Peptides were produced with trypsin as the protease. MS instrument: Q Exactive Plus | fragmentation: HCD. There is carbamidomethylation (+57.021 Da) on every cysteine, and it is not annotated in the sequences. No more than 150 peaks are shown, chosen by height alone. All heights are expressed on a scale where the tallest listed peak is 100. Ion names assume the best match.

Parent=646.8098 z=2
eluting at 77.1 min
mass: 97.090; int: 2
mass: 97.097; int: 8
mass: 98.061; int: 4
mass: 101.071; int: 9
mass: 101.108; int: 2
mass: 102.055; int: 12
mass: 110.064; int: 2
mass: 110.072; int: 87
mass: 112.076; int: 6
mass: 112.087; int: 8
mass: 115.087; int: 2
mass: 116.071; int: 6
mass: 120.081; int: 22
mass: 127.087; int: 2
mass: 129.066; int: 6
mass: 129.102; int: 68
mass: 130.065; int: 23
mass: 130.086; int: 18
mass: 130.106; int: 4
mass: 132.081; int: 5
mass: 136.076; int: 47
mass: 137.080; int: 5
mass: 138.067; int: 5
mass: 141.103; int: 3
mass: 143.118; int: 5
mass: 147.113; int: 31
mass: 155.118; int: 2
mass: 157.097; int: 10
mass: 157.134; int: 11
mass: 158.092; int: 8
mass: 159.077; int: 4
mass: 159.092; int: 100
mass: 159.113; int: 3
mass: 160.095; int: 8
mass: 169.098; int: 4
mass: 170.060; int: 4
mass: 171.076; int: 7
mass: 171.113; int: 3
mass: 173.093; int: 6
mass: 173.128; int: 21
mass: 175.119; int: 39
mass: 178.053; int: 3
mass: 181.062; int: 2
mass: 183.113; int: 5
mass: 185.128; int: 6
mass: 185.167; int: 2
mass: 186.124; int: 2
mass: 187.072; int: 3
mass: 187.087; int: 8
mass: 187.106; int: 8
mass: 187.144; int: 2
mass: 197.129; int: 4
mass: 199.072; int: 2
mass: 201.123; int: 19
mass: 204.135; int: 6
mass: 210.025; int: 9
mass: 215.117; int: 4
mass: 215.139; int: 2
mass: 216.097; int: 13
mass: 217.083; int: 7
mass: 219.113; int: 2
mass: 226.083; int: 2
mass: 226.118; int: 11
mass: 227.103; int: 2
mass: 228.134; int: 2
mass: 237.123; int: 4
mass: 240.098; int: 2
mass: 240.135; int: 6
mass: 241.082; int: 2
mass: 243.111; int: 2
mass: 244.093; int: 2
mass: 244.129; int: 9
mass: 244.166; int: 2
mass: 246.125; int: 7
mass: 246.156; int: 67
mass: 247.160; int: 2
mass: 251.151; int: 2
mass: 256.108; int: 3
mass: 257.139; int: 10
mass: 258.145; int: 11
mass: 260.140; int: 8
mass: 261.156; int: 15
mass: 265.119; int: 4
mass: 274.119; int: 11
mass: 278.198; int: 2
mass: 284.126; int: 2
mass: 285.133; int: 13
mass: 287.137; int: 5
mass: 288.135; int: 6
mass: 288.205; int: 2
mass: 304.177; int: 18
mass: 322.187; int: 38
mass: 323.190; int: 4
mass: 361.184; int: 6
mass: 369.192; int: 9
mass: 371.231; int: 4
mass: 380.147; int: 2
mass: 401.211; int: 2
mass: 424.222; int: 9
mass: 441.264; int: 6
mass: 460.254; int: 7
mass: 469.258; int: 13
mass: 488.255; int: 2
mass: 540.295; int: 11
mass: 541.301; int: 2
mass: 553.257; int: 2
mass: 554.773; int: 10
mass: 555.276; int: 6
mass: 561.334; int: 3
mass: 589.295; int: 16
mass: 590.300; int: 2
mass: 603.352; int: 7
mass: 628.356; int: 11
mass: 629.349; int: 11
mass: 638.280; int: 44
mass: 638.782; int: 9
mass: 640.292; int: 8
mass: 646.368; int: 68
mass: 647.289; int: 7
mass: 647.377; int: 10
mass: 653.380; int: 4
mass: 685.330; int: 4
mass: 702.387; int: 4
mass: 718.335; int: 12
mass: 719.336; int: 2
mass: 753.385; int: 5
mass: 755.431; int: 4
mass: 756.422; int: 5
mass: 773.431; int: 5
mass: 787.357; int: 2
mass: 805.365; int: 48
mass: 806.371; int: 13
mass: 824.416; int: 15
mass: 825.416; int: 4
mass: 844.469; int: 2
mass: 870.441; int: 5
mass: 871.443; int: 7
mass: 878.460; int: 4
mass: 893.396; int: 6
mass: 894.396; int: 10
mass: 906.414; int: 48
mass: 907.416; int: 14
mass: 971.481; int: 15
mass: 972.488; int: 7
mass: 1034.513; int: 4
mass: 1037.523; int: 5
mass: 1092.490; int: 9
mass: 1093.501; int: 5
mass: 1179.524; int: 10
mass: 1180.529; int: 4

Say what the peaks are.
175.119 y_1, 246.156 y_2, 361.184 y_3, 460.254 y_4, 589.295 y_5, 718.335 y_6, 805.365 y_7, 906.414 y_8, 1092.490 y_9, 1179.524 y_10, 201.123 b_2, 488.255 b_4, 158.092 y_1-NH3, 787.357 y_7-H2O, 183.113 b_2-H2O, 369.192 b_3-H2O, 173.128 a_2, 102.055 imm(E), 112.087 imm(R-NH3), 159.092 imm(W), 160.095 imm(W) isotope, 247.160 y_2 isotope, 590.300 y_5 isotope, 719.336 y_6 isotope, 806.371 y_7 isotope, 907.416 y_8 isotope, 1093.501 y_9 isotope, 1180.529 y_10 isotope

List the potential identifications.
LSWTSEEVDAR, 99%
Apparently also in the isolation window: ALHFAISEYNK, 2+, precursor 646.83. Ions: 147.113 y_1, 185.128 b_2, 261.156 y_2, 322.187 b_3, 424.222 y_3, 469.258 b_4, 540.295 b_5, 553.257 y_4, 640.292 y_5, 653.380 b_6, 824.416 y_7, 971.481 y_8